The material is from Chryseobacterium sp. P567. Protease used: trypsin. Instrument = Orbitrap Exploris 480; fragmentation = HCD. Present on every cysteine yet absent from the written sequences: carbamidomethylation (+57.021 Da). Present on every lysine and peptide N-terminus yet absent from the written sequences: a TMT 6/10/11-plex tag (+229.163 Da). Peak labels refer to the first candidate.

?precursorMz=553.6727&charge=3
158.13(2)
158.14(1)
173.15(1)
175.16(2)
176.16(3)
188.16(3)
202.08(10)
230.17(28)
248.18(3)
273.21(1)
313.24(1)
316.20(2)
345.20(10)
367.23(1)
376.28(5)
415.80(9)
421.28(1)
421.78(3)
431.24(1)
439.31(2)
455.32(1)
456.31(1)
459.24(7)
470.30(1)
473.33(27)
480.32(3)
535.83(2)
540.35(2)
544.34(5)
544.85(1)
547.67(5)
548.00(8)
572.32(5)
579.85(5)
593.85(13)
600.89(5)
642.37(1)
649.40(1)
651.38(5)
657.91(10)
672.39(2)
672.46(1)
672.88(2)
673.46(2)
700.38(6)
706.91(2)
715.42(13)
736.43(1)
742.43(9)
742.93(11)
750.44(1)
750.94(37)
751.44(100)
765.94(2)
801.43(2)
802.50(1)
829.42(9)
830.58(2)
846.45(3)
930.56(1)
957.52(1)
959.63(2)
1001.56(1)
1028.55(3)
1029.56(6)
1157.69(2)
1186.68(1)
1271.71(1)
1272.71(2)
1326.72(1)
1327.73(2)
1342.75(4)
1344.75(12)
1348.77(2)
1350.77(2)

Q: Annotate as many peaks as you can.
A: 230.17 is tag ion, 345.20 is b1, 376.28 is y1, 415.80 is y3^2, 431.24 is a2, 455.32 is y2-H2O, 459.24 is b2, 473.33 is y2, 480.32 is y4^2, 535.83 is y5-NH3^2, 547.67 is parent-H2O^3, 548.00 is parent-NH3^3, 572.32 is b3, 593.85 is b6^2, 600.89 is y6^2, 642.37 is b7^2, 649.40 is y7-NH3^2, 657.91 is y7^2, 672.39 is a4, 700.38 is b4, 801.43 is a5, 829.42 is b5, 830.58 is y3, 959.63 is y4, 1186.68 is b6

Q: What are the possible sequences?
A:
- DNLQEKPK 99%

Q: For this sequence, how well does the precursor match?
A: m/z calculated: 553.6730. Resulting error: -0.5 ppm.